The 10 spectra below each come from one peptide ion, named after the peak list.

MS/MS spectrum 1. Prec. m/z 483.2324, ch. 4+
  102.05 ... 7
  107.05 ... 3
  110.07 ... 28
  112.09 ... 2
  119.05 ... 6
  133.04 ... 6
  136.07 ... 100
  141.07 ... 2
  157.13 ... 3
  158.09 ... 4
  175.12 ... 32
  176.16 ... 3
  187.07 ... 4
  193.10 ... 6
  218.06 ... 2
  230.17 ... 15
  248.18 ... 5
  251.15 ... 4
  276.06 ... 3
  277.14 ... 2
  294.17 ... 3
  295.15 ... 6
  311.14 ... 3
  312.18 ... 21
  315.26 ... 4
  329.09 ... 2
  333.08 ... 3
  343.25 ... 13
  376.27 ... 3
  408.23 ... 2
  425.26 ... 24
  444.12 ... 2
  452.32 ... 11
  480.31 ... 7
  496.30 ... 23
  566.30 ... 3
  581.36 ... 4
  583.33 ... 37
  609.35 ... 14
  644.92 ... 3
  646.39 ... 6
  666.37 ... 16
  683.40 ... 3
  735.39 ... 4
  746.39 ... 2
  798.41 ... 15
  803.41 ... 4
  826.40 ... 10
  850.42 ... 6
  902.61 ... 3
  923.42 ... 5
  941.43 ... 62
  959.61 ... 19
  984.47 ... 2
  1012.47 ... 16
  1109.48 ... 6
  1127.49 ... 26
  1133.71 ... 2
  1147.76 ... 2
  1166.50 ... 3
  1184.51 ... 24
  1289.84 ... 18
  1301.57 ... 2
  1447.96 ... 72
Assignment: (+229.16)-LHEGC(+57.02)DADGYSALHR
Estimated confidence: near certain
Alternative assignments: none close
Bonds covered: 14 of 14
From protein: Uncharacterized protein (NEMVEDRAFT_v1g127582, A7SQH2)
Position in protein: 23-37
Precursor neutral mass: 1928.900 Da
Matched peaks:
  102.05 Imm-E
  110.07 Imm-H
  112.09 Imm-R-17
  133.04 Imm-C(cam)
  136.07 Imm-Y
  158.09 y1-17
  175.12 y1
  187.07 int. EG
  218.06 int. GC(+57.02)
  230.17 intact tag
  251.15 int. LH
  276.06 int. C(+57.02)D
  294.17 y2-18
  295.15 y2-17
  312.18 y2
  315.26 a1
  333.08 int. GC(+57.02)D
  343.25 b1
  408.23 y3-17
  425.26 y3
  452.32 a2
  480.31 b2
  496.30 y4
  566.30 y5-17
  581.36 a3
  583.33 y5
  609.35 b3
  666.37 b4
  746.39 y6
  798.41 a5
  803.41 y7
  826.40 b5
  923.42 b6-18
  941.43 b6
  984.47 a7
  1012.47 b7
  1109.48 b8-18
  1127.49 b8
  1166.50 b9-18
  1184.51 b9

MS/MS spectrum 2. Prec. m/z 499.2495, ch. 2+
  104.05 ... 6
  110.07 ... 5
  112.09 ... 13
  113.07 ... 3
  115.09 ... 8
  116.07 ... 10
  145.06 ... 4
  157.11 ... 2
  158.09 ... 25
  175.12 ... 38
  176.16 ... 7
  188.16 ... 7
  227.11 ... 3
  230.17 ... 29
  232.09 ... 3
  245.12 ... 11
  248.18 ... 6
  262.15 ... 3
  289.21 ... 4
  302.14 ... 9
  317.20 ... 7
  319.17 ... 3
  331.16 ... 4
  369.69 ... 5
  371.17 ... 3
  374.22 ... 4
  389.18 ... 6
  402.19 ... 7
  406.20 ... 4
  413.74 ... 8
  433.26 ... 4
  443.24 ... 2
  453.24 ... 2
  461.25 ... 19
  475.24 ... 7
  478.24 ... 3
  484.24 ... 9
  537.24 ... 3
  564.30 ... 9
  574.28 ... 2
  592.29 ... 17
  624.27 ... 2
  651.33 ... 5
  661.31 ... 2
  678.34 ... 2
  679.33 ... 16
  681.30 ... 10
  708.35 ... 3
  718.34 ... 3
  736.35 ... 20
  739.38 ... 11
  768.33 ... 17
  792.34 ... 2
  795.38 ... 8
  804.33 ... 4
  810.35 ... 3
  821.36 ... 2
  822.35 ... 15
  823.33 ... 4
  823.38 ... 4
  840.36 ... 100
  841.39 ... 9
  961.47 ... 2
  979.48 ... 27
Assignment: (+229.16)-SGSMSGSR
Estimated confidence: near certain
Alternative assignments: none close
Bonds covered: 7 of 7
From protein: von Willebrand factor A domain-containing protein 5A (NEMVEDRAFT_v1g234280, A7RNW3)
Position in protein: 296-303
Precursor neutral mass: 996.484 Da
Matched peaks:
  104.05 Imm-M
  112.09 Imm-R-17
  157.11 y1-18
  158.09 y1-17
  175.12 y1
  230.17 intact tag
  232.09 int. SGS
  245.12 y2-17
  262.15 y2
  289.21 a1
  302.14 y3-17
  317.20 b1
  319.17 y3
  374.22 b2
  389.18 y4-17
  406.20 y4
  433.26 a3
  443.24 b3-18
  461.25 b3
  537.24 y5
  564.30 a4
  574.28 b4-18
  592.29 b4
  624.27 y6
  651.33 a5
  661.31 b5-18
  679.33 b5
  681.30 y7
  708.35 a6
  718.34 b6-18
  736.35 b6
  795.38 a7
  823.38 b7

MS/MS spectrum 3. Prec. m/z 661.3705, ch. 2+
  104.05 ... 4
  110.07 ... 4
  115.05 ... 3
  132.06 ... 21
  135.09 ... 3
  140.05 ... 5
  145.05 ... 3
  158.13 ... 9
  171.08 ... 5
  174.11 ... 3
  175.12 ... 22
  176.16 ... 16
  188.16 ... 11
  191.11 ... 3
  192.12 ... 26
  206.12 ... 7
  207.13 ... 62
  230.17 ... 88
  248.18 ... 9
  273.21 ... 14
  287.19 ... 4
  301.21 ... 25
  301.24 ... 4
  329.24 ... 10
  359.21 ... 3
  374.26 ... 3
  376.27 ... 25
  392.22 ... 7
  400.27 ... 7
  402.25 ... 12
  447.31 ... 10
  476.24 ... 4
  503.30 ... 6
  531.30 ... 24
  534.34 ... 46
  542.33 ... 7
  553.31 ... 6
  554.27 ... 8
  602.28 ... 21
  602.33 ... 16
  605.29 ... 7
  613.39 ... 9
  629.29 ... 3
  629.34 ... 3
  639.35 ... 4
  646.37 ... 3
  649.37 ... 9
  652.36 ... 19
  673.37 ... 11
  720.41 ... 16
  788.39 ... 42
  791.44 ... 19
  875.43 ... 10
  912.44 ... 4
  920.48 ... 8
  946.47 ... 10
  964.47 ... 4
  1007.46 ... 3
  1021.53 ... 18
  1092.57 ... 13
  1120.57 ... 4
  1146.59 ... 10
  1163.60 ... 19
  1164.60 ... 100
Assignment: (+229.16)-ATEAADSAK(+229.16)
Estimated confidence: near certain
Alternative assignments: none close
Bonds covered: 8 of 8
From protein: Uncharacterized protein (NEMVEDRAFT_v1g220404, A7T0F6)
Position in protein: 115-123
Precursor neutral mass: 1320.726 Da
Matched peaks:
  230.17 intact tag
  273.21 a1
  301.21 b1
  374.26 a2
  376.27 y1
  402.25 b2
  447.31 y2
  503.30 a3
  531.30 b3
  534.34 y3
  602.33 b4
  649.37 y4
  652.36 parent-18(2+)
  673.37 b5
  720.41 y5
  788.39 b6
  791.44 y6
  875.43 b7
  920.48 y7
  946.47 b8
  1021.53 y8

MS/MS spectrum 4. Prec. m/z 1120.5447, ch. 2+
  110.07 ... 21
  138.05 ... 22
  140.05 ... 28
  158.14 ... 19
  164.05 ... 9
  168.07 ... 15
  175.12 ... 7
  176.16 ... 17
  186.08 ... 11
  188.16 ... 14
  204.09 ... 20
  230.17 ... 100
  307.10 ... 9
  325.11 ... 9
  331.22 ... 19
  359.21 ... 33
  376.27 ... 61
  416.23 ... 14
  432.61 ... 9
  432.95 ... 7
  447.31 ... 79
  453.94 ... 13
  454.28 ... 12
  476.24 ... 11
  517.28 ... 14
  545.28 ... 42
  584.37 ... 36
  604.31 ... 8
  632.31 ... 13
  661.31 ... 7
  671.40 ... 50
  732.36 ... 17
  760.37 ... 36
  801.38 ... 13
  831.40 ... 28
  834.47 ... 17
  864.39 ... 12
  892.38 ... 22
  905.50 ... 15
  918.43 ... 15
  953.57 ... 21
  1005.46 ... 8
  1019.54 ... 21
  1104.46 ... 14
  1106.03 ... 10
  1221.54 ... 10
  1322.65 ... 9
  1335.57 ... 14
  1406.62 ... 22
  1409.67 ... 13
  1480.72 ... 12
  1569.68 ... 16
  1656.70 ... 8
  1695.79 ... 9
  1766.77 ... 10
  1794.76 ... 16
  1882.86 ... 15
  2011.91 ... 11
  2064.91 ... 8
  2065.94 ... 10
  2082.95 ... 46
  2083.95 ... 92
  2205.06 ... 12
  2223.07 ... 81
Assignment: (+229.16)-EGESQASSSENAYSHAK(+229.16)
Estimated confidence: near certain
Alternative assignments: none close
Bonds covered: 15 of 16
From protein: mRNA (guanine-N(7))-methyltransferase (NEMVEDRAFT_v1g12461, A7S6Z4)
Position in protein: 281-297
Precursor neutral mass: 2239.075 Da
Matched peaks:
  110.07 Imm-H
  230.17 intact tag
  331.22 a1
  359.21 b1
  376.27 y1
  416.23 b2
  447.31 y2
  517.28 a3
  545.28 b3
  584.37 y3
  604.31 a4
  632.31 b4
  671.40 y4
  760.37 b5
  831.40 b6
  834.47 y5
  905.50 y6
  918.43 b7
  1005.46 b8
  1019.54 y7
  1221.54 b10
  1322.65 y10
  1335.57 b11
  1406.62 b12
  1409.67 y11
  1480.72 y12
  1569.68 b13
  1656.70 b14

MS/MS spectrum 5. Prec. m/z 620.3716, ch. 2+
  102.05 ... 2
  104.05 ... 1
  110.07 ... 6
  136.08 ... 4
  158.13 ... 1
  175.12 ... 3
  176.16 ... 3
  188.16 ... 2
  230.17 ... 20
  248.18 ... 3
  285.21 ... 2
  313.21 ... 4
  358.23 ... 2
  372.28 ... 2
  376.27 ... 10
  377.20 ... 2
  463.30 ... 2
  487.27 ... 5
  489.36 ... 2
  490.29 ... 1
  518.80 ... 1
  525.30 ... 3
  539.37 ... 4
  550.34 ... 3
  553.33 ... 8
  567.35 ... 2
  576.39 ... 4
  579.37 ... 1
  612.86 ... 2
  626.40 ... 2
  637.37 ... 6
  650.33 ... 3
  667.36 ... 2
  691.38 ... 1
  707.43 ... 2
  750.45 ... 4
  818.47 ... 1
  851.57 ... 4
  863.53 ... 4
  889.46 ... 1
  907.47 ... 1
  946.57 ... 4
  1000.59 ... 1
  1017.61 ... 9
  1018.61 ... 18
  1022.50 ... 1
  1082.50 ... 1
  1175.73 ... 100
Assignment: (+229.16)-M(+15.99)LLSSSK(+229.16)
Estimated confidence: very likely
Alternative assignments: none close
Bonds covered: 6 of 6
From protein: Catenin alpha (NEMVEDRAFT_v1g82641, A7RIF5)
Position in protein: 205-211
Precursor neutral mass: 1238.729 Da
Matched peaks:
  104.05 Imm-M
  230.17 intact tag
  376.27 y1
  377.20 b1
  463.30 y2
  490.29 b2
  539.37 b3-64
  550.34 y3
  626.40 b4-64
  637.37 y4
  750.45 y5
  863.53 y6

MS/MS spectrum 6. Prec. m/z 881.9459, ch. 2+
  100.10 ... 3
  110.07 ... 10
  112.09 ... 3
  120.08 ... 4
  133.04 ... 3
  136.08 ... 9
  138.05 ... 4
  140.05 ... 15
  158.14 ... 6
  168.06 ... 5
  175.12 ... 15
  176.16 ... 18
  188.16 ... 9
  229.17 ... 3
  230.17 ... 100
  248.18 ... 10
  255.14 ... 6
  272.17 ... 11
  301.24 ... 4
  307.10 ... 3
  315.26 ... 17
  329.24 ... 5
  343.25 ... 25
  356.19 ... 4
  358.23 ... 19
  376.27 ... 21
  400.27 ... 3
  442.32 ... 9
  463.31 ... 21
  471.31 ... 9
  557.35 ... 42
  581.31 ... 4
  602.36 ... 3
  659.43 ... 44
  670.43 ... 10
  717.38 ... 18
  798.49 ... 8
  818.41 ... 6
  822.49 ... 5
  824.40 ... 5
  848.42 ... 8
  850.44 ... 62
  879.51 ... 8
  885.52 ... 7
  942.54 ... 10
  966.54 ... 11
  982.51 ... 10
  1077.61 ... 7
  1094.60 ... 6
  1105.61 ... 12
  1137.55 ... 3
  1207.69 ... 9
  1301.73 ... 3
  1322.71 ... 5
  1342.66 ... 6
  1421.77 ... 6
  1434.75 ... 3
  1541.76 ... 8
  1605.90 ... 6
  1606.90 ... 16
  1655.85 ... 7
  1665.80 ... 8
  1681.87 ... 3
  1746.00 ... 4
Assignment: (+229.16)-QLMDMPANLM(+15.99)TPR
Estimated confidence: very likely
Alternative assignments: none close
Bonds covered: 7 of 12
From protein: Cytosol aminopeptidase (NEMVEDRAFT_v1g247890, A7SX56)
Position in protein: 216-228
Precursor neutral mass: 1761.877 Da
Matched peaks:
  112.09 Imm-R-17
  175.12 y1
  230.17 intact tag
  255.14 y2-17
  272.17 y2
  356.19 y3-17
  358.23 b1
  471.31 b2
  602.36 b3
  717.38 b4
  848.42 b5
  982.51 y9-64

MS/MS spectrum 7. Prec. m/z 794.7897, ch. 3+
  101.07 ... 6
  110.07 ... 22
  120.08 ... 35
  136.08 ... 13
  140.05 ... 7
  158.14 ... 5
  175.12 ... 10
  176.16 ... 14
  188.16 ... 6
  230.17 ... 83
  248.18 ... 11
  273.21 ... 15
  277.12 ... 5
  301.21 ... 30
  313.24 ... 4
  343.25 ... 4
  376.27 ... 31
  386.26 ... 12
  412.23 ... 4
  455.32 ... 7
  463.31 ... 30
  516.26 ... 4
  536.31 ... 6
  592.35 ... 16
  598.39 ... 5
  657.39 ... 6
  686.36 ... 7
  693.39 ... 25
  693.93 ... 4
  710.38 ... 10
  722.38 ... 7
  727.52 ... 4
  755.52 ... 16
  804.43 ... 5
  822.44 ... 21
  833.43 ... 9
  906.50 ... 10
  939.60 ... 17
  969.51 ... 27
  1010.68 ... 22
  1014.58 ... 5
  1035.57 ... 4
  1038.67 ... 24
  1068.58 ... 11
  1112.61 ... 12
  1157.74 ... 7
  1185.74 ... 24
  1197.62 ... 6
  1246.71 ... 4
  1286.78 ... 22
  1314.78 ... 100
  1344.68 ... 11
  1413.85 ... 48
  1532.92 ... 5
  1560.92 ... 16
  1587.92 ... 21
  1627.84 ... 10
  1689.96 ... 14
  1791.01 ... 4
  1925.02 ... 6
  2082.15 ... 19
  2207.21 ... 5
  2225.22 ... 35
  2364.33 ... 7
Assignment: (+229.16)-APK(+229.16)PSVFEVFETESK(+229.16)
Estimated confidence: near certain
Alternative assignments: none close
Bonds covered: 12 of 14
From protein: Histone-lysine N-methyltransferase SMYD3 (NEMVEDRAFT_v1g214071, A7SLD5)
Position in protein: 2-16
Precursor neutral mass: 2381.347 Da
Matched peaks:
  120.08 Imm-F
  230.17 intact tag
  273.21 a1
  277.12 int. FE
  301.21 b1
  376.27 y1
  455.32 int. PK(+229.16)
  463.31 y2
  592.35 y3
  722.38 y10(2+)
  727.52 a3
  755.52 b3
  804.43 y5-18
  822.44 y5
  939.60 b5
  969.51 y6
  1010.68 a6
  1038.67 b6
  1068.58 y7
  1157.74 a7
  1185.74 b7
  1197.62 y8
  1286.78 a8
  1314.78 b8
  1344.68 y9
  1413.85 b9
  1532.92 a10
  1560.92 b10
  1627.84 y12
  1689.96 b11
  1791.01 b12
  2082.15 y14

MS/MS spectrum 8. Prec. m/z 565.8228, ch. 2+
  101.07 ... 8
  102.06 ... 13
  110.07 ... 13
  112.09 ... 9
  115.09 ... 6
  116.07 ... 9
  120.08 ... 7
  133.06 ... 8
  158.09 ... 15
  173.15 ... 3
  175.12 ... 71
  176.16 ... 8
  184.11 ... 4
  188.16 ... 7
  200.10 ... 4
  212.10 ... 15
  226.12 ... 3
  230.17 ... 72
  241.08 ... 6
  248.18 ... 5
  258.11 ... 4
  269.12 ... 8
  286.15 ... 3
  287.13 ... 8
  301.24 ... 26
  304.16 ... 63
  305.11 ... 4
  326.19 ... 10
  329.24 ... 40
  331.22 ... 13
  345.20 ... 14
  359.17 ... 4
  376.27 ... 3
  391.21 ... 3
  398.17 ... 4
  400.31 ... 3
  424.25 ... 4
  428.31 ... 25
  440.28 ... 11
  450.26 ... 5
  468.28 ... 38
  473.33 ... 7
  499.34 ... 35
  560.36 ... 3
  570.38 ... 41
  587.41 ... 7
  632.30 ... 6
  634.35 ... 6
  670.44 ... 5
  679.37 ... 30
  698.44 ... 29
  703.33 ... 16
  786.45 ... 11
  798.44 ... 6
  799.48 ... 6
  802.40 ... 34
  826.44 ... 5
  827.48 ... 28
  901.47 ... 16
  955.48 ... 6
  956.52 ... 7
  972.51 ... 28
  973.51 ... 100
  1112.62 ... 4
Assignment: (+229.16)-VVAAQEER
Estimated confidence: near certain
Alternative assignments: none close
Bonds covered: 7 of 7
From protein: Spectrin beta chain (NEMVEDRAFT_v1g165235, A7S1C0)
Position in protein: 2045-2052
Precursor neutral mass: 1129.631 Da
Matched peaks:
  101.07 Imm-Q
  102.06 Imm-E
  112.09 Imm-R-17
  158.09 y1-17
  175.12 y1
  200.10 int. AQ
  230.17 intact tag
  258.11 int. QE
  286.15 y2-18
  287.13 y2-17
  301.24 a1
  304.16 y2
  329.24 b1
  400.31 a2
  428.31 b2
  499.34 b3
  570.38 b4
  632.30 y5
  670.44 a5
  698.44 b5
  703.33 y6
  799.48 a6
  802.40 y7
  827.48 b6
  956.52 b7

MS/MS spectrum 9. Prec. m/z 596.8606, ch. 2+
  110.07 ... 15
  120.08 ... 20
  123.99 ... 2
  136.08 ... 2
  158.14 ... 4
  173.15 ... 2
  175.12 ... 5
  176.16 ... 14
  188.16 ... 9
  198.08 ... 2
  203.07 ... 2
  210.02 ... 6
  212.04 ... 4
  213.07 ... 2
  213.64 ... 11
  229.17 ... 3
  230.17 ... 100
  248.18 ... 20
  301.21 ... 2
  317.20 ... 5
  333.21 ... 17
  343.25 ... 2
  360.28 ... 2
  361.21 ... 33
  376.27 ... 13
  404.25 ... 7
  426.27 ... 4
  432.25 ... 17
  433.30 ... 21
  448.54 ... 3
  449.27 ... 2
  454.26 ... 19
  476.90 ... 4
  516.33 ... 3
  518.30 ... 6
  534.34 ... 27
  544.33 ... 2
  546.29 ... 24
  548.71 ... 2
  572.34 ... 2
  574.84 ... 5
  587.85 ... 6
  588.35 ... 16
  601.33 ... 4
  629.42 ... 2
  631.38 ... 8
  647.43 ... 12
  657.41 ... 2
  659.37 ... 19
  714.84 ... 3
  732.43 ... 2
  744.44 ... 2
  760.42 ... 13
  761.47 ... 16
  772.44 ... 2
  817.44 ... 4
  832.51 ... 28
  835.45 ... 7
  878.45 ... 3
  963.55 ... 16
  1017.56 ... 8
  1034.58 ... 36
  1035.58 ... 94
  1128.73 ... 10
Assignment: (+229.16)-MANLTGK(+229.16)
Estimated confidence: near certain
Alternative assignments: none close
Bonds covered: 6 of 6
From protein: Glycerol-3-phosphate dehydrogenase (NEMVEDRAFT_v1g246617, A7SPN7)
Position in protein: 469-475
Precursor neutral mass: 1191.707 Da
Matched peaks:
  230.17 intact tag
  333.21 a1
  361.21 b1
  376.27 y1
  404.25 a2
  432.25 b2
  433.30 y2
  516.33 y3-18
  518.30 a3
  534.34 y3
  546.29 b3
  587.85 parent-18(2+)
  588.35 parent-17(2+)
  629.42 y4-18
  631.38 a4
  647.43 y4
  659.37 b4
  732.43 a5
  744.44 y5-17
  760.42 b5
  761.47 y5
  817.44 b6
  832.51 y6

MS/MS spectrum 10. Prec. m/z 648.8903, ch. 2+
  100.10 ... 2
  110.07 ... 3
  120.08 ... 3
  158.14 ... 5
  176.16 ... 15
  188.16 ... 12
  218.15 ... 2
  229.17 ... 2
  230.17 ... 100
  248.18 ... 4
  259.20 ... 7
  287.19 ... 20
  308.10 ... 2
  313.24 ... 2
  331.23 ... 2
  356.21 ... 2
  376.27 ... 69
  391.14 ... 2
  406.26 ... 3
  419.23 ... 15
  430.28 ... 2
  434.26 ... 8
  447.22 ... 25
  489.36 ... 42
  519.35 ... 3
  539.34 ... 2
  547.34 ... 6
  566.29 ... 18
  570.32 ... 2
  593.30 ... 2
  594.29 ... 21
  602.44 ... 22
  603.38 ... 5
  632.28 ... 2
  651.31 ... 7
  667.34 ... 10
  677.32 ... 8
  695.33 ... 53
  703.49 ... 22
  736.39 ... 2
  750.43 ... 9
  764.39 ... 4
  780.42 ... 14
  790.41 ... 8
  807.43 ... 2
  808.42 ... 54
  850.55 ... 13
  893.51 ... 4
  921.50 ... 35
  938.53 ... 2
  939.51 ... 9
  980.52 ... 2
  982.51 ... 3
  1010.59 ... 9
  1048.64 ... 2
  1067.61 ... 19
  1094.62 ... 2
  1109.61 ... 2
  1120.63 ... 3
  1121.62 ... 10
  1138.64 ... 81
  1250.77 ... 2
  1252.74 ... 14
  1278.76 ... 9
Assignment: (+229.16)-GC(+57.02)FTIIK(+229.16)
Estimated confidence: near certain
Alternative assignments: none close
Bonds covered: 6 of 6
From protein: Tetraspanin (NEMVEDRAFT_v1g237037, A7S901)
Position in protein: 191-197
Precursor neutral mass: 1295.766 Da
Matched peaks:
  120.08 Imm-F
  230.17 intact tag
  259.20 a1
  287.19 b1
  308.10 int. C(+57.02)F
  376.27 y1
  419.23 a2
  447.22 b2
  489.36 y2
  566.29 a3
  594.29 b3
  602.44 y3
  667.34 a4
  677.32 b4-18
  695.33 b4
  703.49 y4
  780.42 a5
  790.41 b5-18
  808.42 b5
  850.55 y5
  893.51 a6
  921.50 b6
  1010.59 y6

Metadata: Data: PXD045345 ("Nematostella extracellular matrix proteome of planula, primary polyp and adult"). The biological material was derived from Nematostella vectensis. The protease here was trypsin. The mass spectrometer used for acquisition was Q Exactive.